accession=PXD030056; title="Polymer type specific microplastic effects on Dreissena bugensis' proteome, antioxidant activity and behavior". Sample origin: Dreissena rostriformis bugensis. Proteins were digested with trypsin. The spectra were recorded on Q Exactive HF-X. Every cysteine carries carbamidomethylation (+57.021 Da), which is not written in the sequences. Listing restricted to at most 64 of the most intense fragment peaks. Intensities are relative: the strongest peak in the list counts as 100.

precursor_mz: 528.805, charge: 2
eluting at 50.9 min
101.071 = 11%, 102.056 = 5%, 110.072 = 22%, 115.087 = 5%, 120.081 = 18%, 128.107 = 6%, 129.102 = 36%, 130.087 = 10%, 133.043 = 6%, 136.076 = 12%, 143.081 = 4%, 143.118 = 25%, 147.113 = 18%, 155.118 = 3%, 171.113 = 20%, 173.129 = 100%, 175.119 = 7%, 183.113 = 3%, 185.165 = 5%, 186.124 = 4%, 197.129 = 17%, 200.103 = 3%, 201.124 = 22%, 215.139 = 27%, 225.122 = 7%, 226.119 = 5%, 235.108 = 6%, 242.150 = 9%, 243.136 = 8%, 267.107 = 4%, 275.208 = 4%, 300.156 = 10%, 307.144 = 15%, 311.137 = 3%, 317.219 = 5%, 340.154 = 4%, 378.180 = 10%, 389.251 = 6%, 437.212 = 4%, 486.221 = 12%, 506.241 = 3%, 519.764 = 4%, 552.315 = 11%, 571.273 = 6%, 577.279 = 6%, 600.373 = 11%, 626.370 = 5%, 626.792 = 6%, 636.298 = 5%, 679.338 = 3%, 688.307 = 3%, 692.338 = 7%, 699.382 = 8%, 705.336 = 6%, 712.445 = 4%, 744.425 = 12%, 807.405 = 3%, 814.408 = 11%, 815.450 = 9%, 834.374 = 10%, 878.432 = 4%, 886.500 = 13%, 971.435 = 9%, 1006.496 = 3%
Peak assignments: 147.113 -> y1, 317.219 -> y3, 600.373 -> y6, 744.425 -> y8, 886.500 -> y10, 171.113 -> b2, 242.150 -> b3, 129.102 -> y1-H2O, 130.087 -> y1-NH3, 143.118 -> a2
Proposed peptide: AVAAGSPSVGIK
Est. probability: 99%
Modified residues: none
Chemical formula: C46H81N13O15
Cleavages seen: 6 of 11
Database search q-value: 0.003
Peptide ends: one end was not made by the enzyme
Residues the ladder does not order: A1-V2, G5-S6, P7-V9, G10-I11